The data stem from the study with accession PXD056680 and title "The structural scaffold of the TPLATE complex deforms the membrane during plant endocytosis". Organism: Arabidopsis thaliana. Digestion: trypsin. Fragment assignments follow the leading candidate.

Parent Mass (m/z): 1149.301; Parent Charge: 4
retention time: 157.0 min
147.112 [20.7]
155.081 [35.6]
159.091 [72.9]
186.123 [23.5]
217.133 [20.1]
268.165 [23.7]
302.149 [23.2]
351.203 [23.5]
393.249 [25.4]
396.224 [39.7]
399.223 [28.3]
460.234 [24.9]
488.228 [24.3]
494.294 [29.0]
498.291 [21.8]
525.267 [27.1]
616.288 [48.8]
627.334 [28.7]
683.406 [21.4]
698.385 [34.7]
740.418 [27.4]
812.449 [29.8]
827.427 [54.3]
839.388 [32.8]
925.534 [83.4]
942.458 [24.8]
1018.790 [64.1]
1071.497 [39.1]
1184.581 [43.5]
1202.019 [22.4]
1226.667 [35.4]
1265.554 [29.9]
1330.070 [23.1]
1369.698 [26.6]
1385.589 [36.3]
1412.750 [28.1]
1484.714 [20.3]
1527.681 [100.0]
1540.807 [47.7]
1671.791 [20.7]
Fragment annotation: 147.112 is y(1) +K | 393.249 is y(3) +FV | 494.294 is y(4) +T | 698.385 is y(6) +GF | 827.427 is y(7) +E | 942.458 is y(8) +D | 1071.497 is y(9) +E | 1184.581 is y(10) +L | 1369.698 is y(11) +K(+57.02) | 1484.714 is y(12) +D | 1265.554 is y(21)++ | 1330.070 is y(22)++ +E | 1527.681 is y(26)++ | 1018.790 is y(26)+++ | 186.123 is b(2) +GK | 683.406 is b(7) | 812.449 is b(8) +E | 925.534 is b(9) +L | 1226.667 is b(12) +PFG | 1412.750 is b(13) +W | 1540.807 is b(14) +Q | 1385.589 is y(23)-NH3++ | 155.081 is internal PG | 268.165 is internal PGI | 302.149 is internal PFG | 396.224 is internal QPGI | 399.223 is internal PTSL | 488.228 is internal PFGW | 498.291 is internal PTSLV | 525.267 is internal PGIQE | 616.288 is internal PFGWQ | 627.334 is internal PTSLVE | 159.091 is Imm-W
Rank 1: GKPTSLVELPFGWQPGIQEGAADWDEDWDK(+57.02)LEDEGFTFVK
Confidence in the match: 0.30
Neutral mass: 4593.175 Da